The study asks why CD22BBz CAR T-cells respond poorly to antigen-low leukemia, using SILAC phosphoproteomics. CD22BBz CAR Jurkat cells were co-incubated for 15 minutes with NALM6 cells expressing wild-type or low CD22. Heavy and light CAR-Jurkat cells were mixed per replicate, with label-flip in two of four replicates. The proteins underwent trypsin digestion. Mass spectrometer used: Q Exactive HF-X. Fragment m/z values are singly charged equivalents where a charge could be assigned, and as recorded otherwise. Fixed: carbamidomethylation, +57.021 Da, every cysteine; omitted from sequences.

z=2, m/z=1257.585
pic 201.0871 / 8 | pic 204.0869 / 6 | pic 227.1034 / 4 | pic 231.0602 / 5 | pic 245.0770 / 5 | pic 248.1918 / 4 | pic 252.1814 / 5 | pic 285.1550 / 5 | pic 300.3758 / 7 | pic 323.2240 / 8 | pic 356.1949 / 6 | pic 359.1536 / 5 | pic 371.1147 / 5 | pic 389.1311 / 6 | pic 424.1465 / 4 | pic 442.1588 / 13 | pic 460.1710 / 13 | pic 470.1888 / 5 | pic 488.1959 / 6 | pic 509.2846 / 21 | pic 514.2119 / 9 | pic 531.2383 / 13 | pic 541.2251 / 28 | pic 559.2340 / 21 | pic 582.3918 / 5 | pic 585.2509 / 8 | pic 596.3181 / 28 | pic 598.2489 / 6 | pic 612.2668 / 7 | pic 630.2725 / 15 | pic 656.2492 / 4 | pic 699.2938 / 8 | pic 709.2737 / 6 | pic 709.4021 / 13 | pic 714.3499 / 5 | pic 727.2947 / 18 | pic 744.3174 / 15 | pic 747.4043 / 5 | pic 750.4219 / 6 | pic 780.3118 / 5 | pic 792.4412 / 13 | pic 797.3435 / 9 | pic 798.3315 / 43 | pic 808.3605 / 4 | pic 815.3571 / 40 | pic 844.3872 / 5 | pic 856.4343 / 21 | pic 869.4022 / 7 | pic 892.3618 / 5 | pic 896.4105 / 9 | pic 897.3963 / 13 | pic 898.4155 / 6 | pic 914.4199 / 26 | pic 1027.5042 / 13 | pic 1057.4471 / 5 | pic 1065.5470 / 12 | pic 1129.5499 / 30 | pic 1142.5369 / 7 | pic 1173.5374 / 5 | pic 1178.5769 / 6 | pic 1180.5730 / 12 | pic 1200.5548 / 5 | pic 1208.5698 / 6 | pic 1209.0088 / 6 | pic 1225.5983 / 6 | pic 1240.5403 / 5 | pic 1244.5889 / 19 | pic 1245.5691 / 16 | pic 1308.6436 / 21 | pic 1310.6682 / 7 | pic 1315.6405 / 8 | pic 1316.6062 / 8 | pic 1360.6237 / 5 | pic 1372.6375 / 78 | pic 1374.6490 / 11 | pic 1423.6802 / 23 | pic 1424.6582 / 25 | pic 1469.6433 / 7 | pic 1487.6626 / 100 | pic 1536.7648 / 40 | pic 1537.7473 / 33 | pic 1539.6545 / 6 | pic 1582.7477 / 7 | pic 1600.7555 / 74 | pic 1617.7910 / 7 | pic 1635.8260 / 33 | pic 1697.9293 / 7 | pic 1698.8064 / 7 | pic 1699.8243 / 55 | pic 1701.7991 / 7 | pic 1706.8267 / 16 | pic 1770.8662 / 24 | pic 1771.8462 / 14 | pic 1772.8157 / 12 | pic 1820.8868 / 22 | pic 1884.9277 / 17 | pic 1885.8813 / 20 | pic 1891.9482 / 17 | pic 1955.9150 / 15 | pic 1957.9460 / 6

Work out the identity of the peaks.
y3 +TAK[+4.0251] at 323.2240, y5 +GE at 509.2846, y6 +S at 596.3181, y7 +L at 709.4021, y8 +M[+15.9949] at 856.4343, y10 +CI at 1129.5499, y11 +D at 1244.5889, y12 +A at 1315.6405, y13 +G at 1372.6375, y14 +D at 1487.6626, y15 +L at 1600.7555, y16 +V at 1699.8243, y17 +A at 1770.8662, y18 +N at 1884.9277, y19 +A at 1955.9150, b2 +AE at 201.0871, b5 +GSD at 460.1710, b6 +V at 559.2340, b7 +A at 630.2725, b8 +N at 744.3174, b9 +A at 815.3571, b10 +V at 914.4199, b11 +L at 1027.5042, b12 +D at 1142.5369, y8-CH4SO at 792.4412, y13-CH4SO at 1308.6436, y14-H2O at 1469.6433, y15-H2O at 1582.7477, y16-CH4SO at 1635.8260, y19-CH4SO at 1891.9482, b5-H2O at 442.1588, b6-H2O at 541.2251, b7-H2O at 612.2668, b8-NH3 at 727.2947, b9-H2O at 797.3435, b9-NH3 at 798.3315, b10-H2O at 896.4105, b10-NH3 at 897.3963, a6 at 531.2383, internal VAN at 285.1550, internal VANA at 356.1949, internal GSDV at 359.1536, internal EGSD at 389.1311

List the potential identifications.
AEGSDVANAVLDGADCIM[+15.9949]LSGETAK[+4.0251] [very high]

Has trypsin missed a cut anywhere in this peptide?
Missed cleavages: none.

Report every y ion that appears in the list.
y3, y5, y6, y7, y8, y10, y11, y12, y13, y14, y15, y16, y17, y18 and y19.

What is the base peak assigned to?
The ion observed at m/z 1487.6626 is y14. It represents the last 14 residues (DGADCIMLSGETAK), charge 1+.